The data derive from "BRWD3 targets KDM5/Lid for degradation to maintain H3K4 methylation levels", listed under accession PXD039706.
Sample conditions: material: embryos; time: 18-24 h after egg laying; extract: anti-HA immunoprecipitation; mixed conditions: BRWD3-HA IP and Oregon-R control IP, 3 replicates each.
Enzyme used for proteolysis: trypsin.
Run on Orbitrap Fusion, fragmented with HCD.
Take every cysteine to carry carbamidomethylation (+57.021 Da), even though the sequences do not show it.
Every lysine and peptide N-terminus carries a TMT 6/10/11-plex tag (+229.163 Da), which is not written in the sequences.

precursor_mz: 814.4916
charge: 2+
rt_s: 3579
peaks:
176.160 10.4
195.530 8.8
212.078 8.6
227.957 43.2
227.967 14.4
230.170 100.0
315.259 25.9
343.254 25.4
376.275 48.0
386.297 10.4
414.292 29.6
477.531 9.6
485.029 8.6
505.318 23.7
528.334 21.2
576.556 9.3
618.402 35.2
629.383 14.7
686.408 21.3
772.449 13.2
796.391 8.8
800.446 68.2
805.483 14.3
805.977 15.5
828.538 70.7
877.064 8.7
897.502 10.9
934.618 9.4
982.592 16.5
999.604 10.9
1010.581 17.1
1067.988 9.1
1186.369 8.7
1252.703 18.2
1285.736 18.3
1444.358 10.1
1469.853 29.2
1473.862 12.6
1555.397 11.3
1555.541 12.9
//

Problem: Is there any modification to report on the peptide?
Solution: Nope.

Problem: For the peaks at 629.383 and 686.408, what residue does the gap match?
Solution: The interval measures 57.025 and matches glycine (G), residue mass 57.021.

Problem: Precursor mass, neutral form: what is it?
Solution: (m/z − 1.00728) × 2 = 1626.969 Da.

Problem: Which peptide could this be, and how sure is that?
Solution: LANTGNPIIEK
Confidence: 0.99

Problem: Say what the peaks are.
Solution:
cleaved tag 230.170
a1 315.259
b1 343.254
y1 376.275
a2 386.297
b2 414.292
y2 505.318
b3 528.334
y3 618.402
b4 629.383
b5 686.408
a6 772.449
b6 800.446
parent-H2O(2+) 805.483
parent-NH3(2+) 805.977
y5 828.538
b7 897.502
a8 982.592
y7 999.604
b8 1010.581
b10 1252.703
y10 1285.736

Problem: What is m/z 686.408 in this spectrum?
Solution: m/z 686.408 corresponds to b5, i.e. the first 5 residues (LANTG), charge 1+.

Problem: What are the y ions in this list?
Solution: y1, y2, y3, y5, y7 and y10.